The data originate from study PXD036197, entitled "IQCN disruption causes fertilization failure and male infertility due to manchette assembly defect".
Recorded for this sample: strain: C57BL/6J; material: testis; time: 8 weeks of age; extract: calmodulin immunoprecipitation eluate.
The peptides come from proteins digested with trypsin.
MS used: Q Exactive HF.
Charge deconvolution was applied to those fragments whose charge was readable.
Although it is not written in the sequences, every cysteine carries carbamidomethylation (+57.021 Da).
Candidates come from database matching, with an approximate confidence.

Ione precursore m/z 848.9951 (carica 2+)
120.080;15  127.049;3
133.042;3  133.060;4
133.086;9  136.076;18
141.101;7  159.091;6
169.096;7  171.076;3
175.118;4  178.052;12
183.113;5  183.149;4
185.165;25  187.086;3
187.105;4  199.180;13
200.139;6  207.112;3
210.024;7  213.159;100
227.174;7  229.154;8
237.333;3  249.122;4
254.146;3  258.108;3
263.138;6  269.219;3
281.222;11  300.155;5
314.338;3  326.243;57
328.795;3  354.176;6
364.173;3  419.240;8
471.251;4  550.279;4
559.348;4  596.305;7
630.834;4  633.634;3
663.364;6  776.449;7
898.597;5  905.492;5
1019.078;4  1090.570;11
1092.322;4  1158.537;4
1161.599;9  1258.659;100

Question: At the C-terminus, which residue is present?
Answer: Arginine, symbol R.

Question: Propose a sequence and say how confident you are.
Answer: IVLIPAGQEIIMPFR [firm]

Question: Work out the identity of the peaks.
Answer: 175.118 (y1), 419.240 (y3), 550.279 (y4), 663.364 (y5), 776.449 (y6), 905.492 (y7), 1090.570 (y9), 1161.599 (y10), 1258.659 (y11), 213.159 (b2), 326.243 (b3), 185.165 (a2), 141.101 (internal PA-CO), 169.096 (internal PA), 199.180 (internal LI-CO), 227.174 (internal LI), 258.108 (internal QE), 354.176 (internal PAGQ), 596.305 (internal PAGQEI), 120.080 (immonium F)

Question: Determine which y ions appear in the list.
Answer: y1, y3, y4, y5, y6, y7, y9, y10 and y11.

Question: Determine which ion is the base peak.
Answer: You are looking at b2 at m/z 213.159, which corresponds to the first 2 residues (IV), charge 1+.